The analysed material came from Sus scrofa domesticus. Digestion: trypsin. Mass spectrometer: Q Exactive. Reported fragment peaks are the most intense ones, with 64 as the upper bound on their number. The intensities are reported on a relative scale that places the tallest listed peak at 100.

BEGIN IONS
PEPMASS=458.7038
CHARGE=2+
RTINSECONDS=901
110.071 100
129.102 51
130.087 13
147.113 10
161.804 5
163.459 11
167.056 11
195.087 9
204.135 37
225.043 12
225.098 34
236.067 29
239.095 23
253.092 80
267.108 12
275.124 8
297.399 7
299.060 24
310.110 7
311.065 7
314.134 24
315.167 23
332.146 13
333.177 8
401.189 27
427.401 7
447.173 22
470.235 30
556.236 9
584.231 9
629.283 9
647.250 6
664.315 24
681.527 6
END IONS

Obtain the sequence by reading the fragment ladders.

Precursor m/z 458.7038, charge 2+, neutral mass 915.393 Da.

We read the y series from the C-terminus, starting from water plus a proton (19.018):
y1 147.113: +128.095 = K
y2 204.135: +57.022 = G
y3 333.177: +129.042 = E
y4 470.235: +137.058 = H
y6 664.315: +194.080 = a mass that would fit G + H
From the end of the y ladder to the whole peptide (MH+): 252.09 = a mass that would fit D + H

b fragments, read from the N-terminus, starting with one proton (1.007):
b2 253.092: +252.085 = a mass that would fit D + H
b3 310.110: +57.018 = G
b4 447.173: +137.063 = H
b5 584.231: +137.058 = H
Gap between the last b ion and the whole peptide (MH+, less water): 314.16 = a mass that would fit K + W

Together the steps give (252.085 Da)GHHEGK, with each open stretch written as its mass.

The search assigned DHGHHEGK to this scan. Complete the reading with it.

Gap 252.085 -> DH (252.086)
Its calculated mass is 915.395 Da, and the precursor gives 915.393.

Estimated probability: 0.99
Ion assignments:
110.071  immonium H
129.102  y1-H2O+
130.087  y1-NH3+
147.113  y1+
195.087  internal HG
204.135  y2+
225.098  a2+
253.092  b2+
267.108  internal HE
275.124  internal HH
310.110  b3+
315.167  y3-H2O+
332.146  internal HGH
333.177  y3+
401.189  y7++
447.173  b4+
470.235  y4+
556.236  a5+
584.231  b5+
664.315  y6+